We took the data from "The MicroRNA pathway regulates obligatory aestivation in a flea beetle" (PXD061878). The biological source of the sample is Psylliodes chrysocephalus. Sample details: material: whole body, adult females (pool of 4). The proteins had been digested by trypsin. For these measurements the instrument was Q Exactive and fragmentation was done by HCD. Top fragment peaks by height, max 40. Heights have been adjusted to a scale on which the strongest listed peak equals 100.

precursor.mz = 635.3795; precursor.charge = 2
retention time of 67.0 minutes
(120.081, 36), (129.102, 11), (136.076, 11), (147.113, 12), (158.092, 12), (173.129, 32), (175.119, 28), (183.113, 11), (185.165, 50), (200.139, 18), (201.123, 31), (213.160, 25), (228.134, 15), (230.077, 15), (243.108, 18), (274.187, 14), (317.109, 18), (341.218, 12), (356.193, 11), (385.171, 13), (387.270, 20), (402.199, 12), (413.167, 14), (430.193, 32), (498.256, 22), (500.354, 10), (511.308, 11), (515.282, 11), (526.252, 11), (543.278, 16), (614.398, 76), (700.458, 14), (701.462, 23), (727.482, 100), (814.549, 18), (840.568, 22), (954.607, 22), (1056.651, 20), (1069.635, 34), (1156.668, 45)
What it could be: {"ISDNLINILVR": 0.99}
Formula: C56H100N16O17 | Calculated mass: 1268.7452 Da | Explained intensity: 76% | Bond coverage: 10 of 10 | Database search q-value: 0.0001 | Precursor neutral mass: 1268.744 Da | Order not fixed by the main ion series: none
Peak identities:
| m/z | ion |
|---|---|
| 158.092 | y1-NH3 |
| 173.129 | a2 |
| 175.119 | y1 |
| 183.113 | b2-H2O |
| 185.165 | int. LV-CO |
| 200.139 | int. NL-CO |
| 201.123 | b2 |
| 213.160 | int. LV |
| 228.134 | int. NL |
| 230.077 | int. DN |
| 274.187 | y2 |
| 317.109 | int. SDN |
| 341.218 | int. NLI |
| 387.270 | y3 |
| 402.199 | a4 |
| 413.167 | b4-NH3 |
| 430.193 | b4 |
| 500.354 | y4 |
| 515.282 | a5 |
| 526.252 | b5-NH3 |
| 543.278 | b5 |
| 614.398 | y5 |
| 727.482 | y6 |
| 840.568 | y7 |
| 954.607 | y8 |
| 1069.635 | y9 |
| 1156.668 | y10 |